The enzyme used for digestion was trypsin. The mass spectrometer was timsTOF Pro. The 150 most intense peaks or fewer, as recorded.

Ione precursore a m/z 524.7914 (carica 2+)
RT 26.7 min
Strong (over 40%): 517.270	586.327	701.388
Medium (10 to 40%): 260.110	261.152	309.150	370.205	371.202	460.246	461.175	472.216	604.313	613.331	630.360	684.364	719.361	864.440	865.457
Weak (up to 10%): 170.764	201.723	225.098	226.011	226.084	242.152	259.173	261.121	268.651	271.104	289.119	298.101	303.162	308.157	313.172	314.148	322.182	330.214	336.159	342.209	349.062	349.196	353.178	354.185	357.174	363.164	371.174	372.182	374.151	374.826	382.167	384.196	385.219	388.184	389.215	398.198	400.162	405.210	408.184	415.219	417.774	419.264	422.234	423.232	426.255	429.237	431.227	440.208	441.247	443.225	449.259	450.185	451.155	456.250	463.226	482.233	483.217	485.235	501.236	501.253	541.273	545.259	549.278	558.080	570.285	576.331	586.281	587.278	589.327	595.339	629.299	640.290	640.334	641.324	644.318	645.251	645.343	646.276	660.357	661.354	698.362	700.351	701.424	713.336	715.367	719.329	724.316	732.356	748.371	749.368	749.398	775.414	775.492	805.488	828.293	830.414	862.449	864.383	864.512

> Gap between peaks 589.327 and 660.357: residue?
Difference 71.030, in line with alanine (A) (residue mass 71.037).

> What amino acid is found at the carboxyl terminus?
K, that is, lysine.

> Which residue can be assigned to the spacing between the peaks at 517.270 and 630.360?
The separation is 113.090, consistent with leucine or isoleucine (L/I) at residue mass 113.084.

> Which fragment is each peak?
y2+ +NK at 261.152, y3+ +Q at 389.215, y4+ +A at 460.246, y5+ +G at 517.270, y6+ +L at 630.360, y7+ +A at 701.388, y8+ +Y at 864.440, b6+ at 589.327, b7+ +A at 660.357, y3-H2O+ at 371.202, y3-NH3+ at 372.182, y4-NH3+ at 443.225, y6-NH3+ at 613.331, y7-NH3+ at 684.364, int. LGAQ at 370.205, int. YALG at 405.210, b7+ isotope at 661.354

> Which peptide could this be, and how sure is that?
AIYALGAQNK (confidence 99%)

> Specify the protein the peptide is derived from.
Complement C4-B isoform X1 (c4b, A0A6P6R371, Carassius auratus), residues 587 to 596; it is shared, with other genes numbering 7.

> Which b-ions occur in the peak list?
b6 and b7.

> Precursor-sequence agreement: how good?
Using the theoretical m/z of 524.7929, one obtains an error of -2.9 ppm.

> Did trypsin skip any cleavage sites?
There are none.